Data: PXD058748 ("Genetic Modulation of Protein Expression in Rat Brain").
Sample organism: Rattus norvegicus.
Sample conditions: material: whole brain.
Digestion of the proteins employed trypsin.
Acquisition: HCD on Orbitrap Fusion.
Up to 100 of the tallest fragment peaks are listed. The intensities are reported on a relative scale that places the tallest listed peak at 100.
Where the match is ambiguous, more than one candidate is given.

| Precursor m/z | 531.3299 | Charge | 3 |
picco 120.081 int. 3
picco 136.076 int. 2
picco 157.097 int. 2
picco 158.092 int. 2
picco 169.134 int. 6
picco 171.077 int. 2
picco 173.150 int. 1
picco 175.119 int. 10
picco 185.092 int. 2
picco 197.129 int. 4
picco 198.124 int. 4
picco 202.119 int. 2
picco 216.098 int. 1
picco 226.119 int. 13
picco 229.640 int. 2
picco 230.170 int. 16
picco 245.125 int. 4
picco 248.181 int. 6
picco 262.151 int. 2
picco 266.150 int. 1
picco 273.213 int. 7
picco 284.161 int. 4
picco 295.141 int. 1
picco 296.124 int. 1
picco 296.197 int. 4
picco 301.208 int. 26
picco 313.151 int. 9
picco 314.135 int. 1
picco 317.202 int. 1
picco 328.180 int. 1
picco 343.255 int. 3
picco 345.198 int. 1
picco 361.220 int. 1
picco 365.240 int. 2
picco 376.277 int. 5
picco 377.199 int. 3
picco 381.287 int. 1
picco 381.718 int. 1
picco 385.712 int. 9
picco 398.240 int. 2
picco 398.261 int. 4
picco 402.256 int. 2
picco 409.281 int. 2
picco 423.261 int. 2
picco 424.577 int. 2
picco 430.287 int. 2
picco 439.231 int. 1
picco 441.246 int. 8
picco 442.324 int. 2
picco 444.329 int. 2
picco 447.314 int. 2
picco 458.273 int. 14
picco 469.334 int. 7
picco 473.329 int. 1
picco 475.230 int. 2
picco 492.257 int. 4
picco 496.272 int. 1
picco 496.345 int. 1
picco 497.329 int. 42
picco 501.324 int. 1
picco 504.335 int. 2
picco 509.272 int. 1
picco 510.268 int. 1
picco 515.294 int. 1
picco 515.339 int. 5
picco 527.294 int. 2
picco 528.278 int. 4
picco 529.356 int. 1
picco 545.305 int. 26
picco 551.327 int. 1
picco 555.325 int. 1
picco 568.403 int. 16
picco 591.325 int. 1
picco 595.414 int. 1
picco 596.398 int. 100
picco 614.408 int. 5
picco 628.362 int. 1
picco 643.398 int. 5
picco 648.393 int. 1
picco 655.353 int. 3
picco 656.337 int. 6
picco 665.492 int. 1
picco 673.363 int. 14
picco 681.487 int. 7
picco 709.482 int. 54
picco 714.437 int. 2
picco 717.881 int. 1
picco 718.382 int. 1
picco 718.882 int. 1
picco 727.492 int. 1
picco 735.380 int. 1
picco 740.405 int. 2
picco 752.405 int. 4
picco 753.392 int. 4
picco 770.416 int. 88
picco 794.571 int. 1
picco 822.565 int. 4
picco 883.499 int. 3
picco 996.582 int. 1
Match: [+229.1629]-APVVLIPQSPVSR [99%]
Modifications: a TMT 6/10/11-plex tag on the N-terminus; Formula: C70[13C]4H127N18[15N]O19; Calculated monoisotopic mass: 1590.9660 Da; Precursor mass error: +1.2 ppm; Intensity explained: 84%; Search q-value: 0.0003
Explained peaks:
596.40 b4
770.42 y7
709.48 b5
497.33 b3
301.21 b1
545.31 y5
230.17 cleaved tag
568.40 a4
458.27 y4
673.36 y6
226.12 internal PQ
175.12 y1
313.15 internal PQS
385.71 y7²⁺
441.25 y4-NH3
469.33 a3
681.49 a5
273.21 a1
656.34 y6-NH3
169.13 internal PV-CO
753.39 y7-NH3
296.20 internal PVV
284.16 internal SPV
198.12 internal PQ-CO
752.41 y7-H2O
822.57 b6
398.26 b2
245.13 y2-NH3
197.13 internal PV
528.28 y5-NH3
655.35 y6-H2O
377.20 y7-NH3²⁺
883.50 y8
158.09 y1-NH3
527.29 y5-H2O
262.15 y2
409.28 internal PVVL
157.10 internal SP-CO
185.09 internal SP
229.64 y4²⁺
295.14 internal PQS-H2O
509.27 internal PQSPV
266.15 internal SPV-H2O
328.18 y6-H2O²⁺
216.10 internal QS
361.22 y3
996.58 y9
794.57 a6